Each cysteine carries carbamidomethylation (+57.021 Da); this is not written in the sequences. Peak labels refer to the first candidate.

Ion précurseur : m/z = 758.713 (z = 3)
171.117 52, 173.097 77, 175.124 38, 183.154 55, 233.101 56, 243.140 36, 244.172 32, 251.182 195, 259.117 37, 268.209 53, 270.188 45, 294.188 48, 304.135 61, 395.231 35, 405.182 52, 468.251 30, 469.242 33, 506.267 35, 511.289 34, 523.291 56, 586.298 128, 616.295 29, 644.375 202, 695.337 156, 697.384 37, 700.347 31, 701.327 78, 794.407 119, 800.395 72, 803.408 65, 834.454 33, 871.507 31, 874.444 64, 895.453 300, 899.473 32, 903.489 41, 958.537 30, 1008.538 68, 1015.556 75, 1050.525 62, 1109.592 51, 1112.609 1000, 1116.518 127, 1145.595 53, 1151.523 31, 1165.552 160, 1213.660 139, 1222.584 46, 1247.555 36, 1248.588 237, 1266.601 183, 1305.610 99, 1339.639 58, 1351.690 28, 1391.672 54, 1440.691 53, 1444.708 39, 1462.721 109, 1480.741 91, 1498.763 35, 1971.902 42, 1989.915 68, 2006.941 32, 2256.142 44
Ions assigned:
mz,ion
395.231,y3 +TFK
523.291,y4 +Q
695.337,y6 +GD
794.407,y7 +V
895.453,y8 +T
1008.538,y9 +I
1109.592,y10 +T
1339.639,y12 +DD
1440.691,y13 +T
2006.941,y18
511.289,b4
697.384,b6 +VS
834.454,b7 +H
468.251,b8(2+) +T
1050.525,b9 +D
1165.552,b10 +D
1266.601,b11 +T
1480.741,b13 +IT
506.267,y4-17
1989.915,y18-17
1248.588,b11-18
1462.721,b13-18
Peptide matches:
1) [+26.0157]-LKQDVSHTDDTITVGDQTFK (more likely than not, 75%)
2) none of these (less likely, 25%)
Precursor neutral mass: 2273.117 Da

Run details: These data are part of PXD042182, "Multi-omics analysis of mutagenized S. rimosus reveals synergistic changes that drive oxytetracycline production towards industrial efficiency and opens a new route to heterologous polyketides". Species sampled: Streptomyces rimosus subsp. rimosus. Multi-omics comparison of wild-type Streptomyces rimosus with a classical-mutagenesis oxytetracycline hyperproducer, and a derivative in which the oxytetracycline cluster was deleted, grown in mannitol minimal medium. Label-free proteomes were taken during the oxytetracycline production phase (24 h) in biological triplicates. The runs here are MaxQuant peak-list partitions that each contain spectra from all samples. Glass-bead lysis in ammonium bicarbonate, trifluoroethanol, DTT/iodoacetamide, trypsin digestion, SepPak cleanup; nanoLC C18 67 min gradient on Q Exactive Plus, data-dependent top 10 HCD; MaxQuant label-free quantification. Conditions of this sample: material: cells. Peptides were generated by digestion with trypsin. Multiply charged fragments may be listed at their singly charged m/z, since the data were charge-deconvoluted.